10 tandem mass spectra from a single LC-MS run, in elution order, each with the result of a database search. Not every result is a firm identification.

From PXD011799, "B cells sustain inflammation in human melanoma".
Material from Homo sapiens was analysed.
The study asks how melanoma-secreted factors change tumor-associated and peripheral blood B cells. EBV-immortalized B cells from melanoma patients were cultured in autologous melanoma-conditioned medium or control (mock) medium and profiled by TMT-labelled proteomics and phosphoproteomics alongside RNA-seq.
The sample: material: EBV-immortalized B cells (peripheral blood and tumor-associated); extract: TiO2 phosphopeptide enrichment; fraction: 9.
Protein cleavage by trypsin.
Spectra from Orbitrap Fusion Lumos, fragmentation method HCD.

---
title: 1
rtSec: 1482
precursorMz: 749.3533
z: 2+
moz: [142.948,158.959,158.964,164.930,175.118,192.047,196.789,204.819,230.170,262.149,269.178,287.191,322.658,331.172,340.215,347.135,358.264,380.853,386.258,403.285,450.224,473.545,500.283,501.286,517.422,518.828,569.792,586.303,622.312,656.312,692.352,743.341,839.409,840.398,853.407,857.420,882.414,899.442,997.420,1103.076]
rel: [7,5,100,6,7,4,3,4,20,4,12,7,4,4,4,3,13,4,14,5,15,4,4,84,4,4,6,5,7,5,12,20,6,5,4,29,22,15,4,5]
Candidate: (tmt)-GVDPNSRNS(ph)SR (90%); or (tmt)-GVDPNS(ph)RNSSR (10%)
The peaks do not settle the modification site.
Error: -1.0 ppm
Bond coverage: 5 of 10
Observed mass: 1496.692 Da
Annotated peaks under the best match:
175.118  y1
262.149  y2
997.420  y8
287.191  b1
386.258  b2
501.286  b3
331.172  y3-H3PO4
899.442  y8-H3PO4
450.224  y8-H3PO4²⁺
569.792  b9-H3PO4²⁺
358.264  a2
230.170  cleaved tag

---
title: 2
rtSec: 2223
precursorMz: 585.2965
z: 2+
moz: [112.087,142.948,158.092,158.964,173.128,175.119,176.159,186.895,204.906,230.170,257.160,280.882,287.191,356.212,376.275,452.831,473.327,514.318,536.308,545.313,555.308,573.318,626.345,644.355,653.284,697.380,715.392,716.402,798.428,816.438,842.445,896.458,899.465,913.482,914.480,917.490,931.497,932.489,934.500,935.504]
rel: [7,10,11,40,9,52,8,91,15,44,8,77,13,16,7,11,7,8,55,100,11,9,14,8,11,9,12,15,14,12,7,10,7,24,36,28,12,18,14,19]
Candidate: (tmt)-GS(ph)GAAAATVR (99%)
Error: -1.7 ppm
Bond coverage: 4 of 9
Observed mass: 1168.578 Da
Annotated peaks:
175.119  y1
716.402  y8
287.191  b1
653.284  b5
158.092  y1-NH3
257.160  y2-NH3
356.212  b2-H3PO4
555.308  b5-H3PO4
626.345  b6-H3PO4
697.380  b7-H3PO4
798.428  b8-H3PO4
536.308  prec-H3PO4²⁺
112.087  imm. R-NH3
230.170  cleaved tag

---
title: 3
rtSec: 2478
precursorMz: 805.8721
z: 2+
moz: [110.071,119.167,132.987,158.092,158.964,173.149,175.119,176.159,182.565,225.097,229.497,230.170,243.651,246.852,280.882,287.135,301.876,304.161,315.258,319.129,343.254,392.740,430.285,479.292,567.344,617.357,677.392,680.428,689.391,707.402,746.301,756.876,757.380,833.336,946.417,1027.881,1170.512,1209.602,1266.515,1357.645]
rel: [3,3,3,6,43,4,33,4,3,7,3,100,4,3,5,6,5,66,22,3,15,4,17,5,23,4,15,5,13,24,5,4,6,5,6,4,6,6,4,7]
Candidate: (tmt)-ISHLSGS(ph)GSGDER (45%); or (tmt)-ISHLSGSGS(ph)GDER (45%); or (tmt)-ISHLS(ph)GSGSGDER (5%)
The peaks do not settle the modification site.
Observed mass: 1609.730 Da
Annotated peaks under the best match:
175.119  y1
304.161  y2
343.254  b1
430.285  b2
567.344  b3
680.428  b4
158.092  y1-NH3
287.135  y2-NH3
746.301  y8-H3PO4
833.336  y9-H3PO4
946.417  y10-H3PO4
1170.512  y12-H3PO4
1209.602  b11-H3PO4
315.258  a1
756.876  prec-H3PO4²⁺
225.097  internal SH
110.071  imm. H
230.170  cleaved tag
757.380  prec-H3PO4²⁺ isotope

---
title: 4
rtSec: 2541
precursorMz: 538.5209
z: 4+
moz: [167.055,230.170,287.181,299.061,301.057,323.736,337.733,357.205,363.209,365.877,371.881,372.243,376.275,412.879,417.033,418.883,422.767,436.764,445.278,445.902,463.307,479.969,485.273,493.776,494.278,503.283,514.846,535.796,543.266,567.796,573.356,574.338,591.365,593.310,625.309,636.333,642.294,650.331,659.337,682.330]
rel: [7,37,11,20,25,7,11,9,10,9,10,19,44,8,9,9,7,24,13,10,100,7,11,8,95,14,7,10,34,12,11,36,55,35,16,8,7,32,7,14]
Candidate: (tmt)-SK(tmt)S(ph)EDM(ox)DNVQSK(tmt) (75%); or (tmt)-S(ph)K(tmt)SEDM(ox)DNVQSK(tmt) (20%)
The peaks do not settle the modification site.
Observed mass: 2150.054 Da
Annotated peaks under the best match:
376.275  y1
463.307  y2
591.365  y3
337.733  b2²⁺
543.266  b5²⁺
573.356  y3-H2O
574.338  y3-NH3
287.181  y3-H2O²⁺
372.243  b3-H3PO4²⁺
436.764  b4-H3PO4²⁺
494.278  b5-H3PO4²⁺
567.796  b6-H3PO4²⁺
625.309  b7-H3PO4²⁺
682.330  b8-H3PO4²⁺
230.170  cleaved tag

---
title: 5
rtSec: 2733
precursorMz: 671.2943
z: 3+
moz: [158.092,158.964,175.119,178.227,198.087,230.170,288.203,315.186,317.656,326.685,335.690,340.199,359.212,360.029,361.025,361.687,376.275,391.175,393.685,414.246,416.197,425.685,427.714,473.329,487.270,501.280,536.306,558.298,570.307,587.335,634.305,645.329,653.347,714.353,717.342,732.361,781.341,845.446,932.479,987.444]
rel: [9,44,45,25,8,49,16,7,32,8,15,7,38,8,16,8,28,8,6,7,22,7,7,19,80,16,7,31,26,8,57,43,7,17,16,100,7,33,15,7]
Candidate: (tmt)-EQM(ox)M(ox)NSSISSGSGS(ph)LR (90%); or (tmt)-EQM(ox)M(ox)NSSISSGS(ph)GSLR (10%)
The peaks do not settle the modification site.
Error: +1.0 ppm
Bond coverage: 6 of 15
Observed mass: 2010.861 Da
Annotated peaks under the best match:
175.119  y1
288.203  y2
359.212  b1
487.270  b2
634.305  b3
781.341  b4
158.092  y1-NH3
414.246  y4-H3PO4
501.280  y5-H3PO4
558.298  y6-H3PO4
645.329  y7-H3PO4
732.361  y8-H3PO4
845.446  y9-H3PO4
932.479  y10-H3PO4
570.307  b3-CH4SO
717.342  b4-CH4SO
230.170  cleaved tag

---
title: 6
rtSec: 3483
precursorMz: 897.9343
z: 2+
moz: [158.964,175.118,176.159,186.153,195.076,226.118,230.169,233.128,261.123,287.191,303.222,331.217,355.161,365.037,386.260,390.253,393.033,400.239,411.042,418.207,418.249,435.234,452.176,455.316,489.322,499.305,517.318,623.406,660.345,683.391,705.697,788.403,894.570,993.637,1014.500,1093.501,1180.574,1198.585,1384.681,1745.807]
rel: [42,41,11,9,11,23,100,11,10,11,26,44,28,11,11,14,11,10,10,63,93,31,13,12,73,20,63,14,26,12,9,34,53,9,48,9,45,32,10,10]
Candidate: (tmt)-TSVPS(ph)PEQPQPYR (99%)
Error: -0.7 ppm
Bond coverage: 8 of 12
Observed mass: 1793.854 Da
Annotated peaks:
175.118  y1
435.234  y3
660.345  y5
788.403  y6
1014.500  y8
331.217  b1
418.249  b2
517.318  b3
418.207  y3-NH3
1180.574  y10-H3PO4
400.239  b2-H2O
499.305  b3-H2O
683.391  b5-H3PO4
303.222  a1
390.253  a2
489.322  a3
226.118  internal QP
233.128  internal PY-CO
261.123  internal PY
355.161  internal PEQ
230.169  cleaved tag

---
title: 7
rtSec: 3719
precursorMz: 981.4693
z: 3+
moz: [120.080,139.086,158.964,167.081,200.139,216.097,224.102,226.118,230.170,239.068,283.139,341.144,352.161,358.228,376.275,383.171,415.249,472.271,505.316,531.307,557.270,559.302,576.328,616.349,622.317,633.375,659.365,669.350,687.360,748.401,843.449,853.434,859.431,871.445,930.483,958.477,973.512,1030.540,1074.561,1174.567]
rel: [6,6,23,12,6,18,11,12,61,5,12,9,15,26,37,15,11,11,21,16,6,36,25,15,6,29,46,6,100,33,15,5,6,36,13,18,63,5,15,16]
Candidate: (tmt)-QGGSQPSSFS(ph)PGQSQVTPQDQEK(tmt) (95%)
Error: +0.0 ppm
Bond coverage: 13 of 22
Observed mass: 2941.386 Da
Annotated peaks:
376.275  y1
505.316  y2
633.375  y3
748.401  y4
973.512  y6
1074.561  y7
358.228  b1
415.249  b2
472.271  b3
559.302  b4
687.360  b5
871.445  b7
958.477  b8
616.349  y3-NH3
859.431  y5-NH3
669.350  b5-H2O
853.434  b7-H2O
1174.567  b10-H3PO4
531.307  a4
659.365  a5
843.449  a7
930.483  a8
216.097  internal SQ
226.118  internal QP
283.139  internal PGQ
341.144  internal PQD
120.080  imm. F
230.170  cleaved tag

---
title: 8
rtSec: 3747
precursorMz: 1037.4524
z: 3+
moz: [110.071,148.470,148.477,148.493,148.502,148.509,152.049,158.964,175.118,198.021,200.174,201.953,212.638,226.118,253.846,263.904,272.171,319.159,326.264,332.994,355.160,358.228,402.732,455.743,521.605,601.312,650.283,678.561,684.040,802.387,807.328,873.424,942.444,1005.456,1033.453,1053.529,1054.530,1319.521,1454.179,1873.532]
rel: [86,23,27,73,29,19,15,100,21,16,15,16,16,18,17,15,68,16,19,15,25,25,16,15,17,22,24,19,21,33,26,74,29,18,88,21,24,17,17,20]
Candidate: (tmt)-QENSNAC(cam)HEM(ox)DDIAVPQEALSSS(ph)PR (70%); or (tmt)-QENSNAC(cam)HEM(ox)DDIAVPQEALS(ph)SSPR (10%); or (tmt)-QENSNAC(cam)HEM(ox)DDIAVPQEALSS(ph)SPR (5%)
The peaks do not settle the modification site.
Observed mass: 3109.335 Da
Annotated peaks under the best match:
175.118  y1
272.171  y2
358.228  b1
601.312  b3
802.387  b5
873.424  b6
1033.453  b7
650.283  b9²⁺
1053.529  y10-H3PO4
1005.456  a7
355.160  internal PQE
110.071  imm. H
1054.530  y10-H3PO4 isotope

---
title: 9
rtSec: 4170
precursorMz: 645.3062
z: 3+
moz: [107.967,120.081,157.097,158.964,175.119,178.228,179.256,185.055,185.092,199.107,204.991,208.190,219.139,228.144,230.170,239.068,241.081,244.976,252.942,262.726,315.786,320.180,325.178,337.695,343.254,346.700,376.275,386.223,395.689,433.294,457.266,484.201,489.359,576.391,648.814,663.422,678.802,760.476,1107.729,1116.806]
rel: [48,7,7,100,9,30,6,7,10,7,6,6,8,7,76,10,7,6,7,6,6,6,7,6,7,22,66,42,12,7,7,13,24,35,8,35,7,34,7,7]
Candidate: (tmt)-SS(ph)PPSAGNS(ph)PSSLK(tmt) (65%); or (tmt)-SS(ph)PPS(ph)AGNSPSSLK(tmt) (15%); or (tmt)-S(ph)SPPSAGNS(ph)PSSLK(tmt) (10%)
The peaks do not settle the modification site.
Observed mass: 1932.897 Da
Annotated peaks under the best match:
376.275  y1
489.359  y2
576.391  y3
663.422  y4
760.476  y5
484.201  b2
386.223  b2-H3PO4
230.170  cleaved tag

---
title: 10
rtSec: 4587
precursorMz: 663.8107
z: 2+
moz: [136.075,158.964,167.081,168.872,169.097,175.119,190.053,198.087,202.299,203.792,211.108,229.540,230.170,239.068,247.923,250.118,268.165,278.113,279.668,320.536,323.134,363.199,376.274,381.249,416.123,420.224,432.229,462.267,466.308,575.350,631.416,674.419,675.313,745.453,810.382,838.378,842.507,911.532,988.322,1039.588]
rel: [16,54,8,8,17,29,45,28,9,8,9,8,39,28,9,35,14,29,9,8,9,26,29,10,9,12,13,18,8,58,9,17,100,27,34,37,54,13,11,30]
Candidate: (ac)-M(ox)QS(ph)PAVLVTSR (99%)
Error: +1.4 ppm
Bond coverage: 8 of 10
Observed mass: 1325.607 Da
Annotated peaks:
175.119  y1
363.199  y3
462.267  y4
575.350  y5
674.419  y6
745.453  y7
842.507  y8
190.053  b1
279.668  y5-NH3²⁺
911.532  y9-H3PO4
1039.588  y10-H3PO4
268.165  internal PAV
381.249  internal PAVL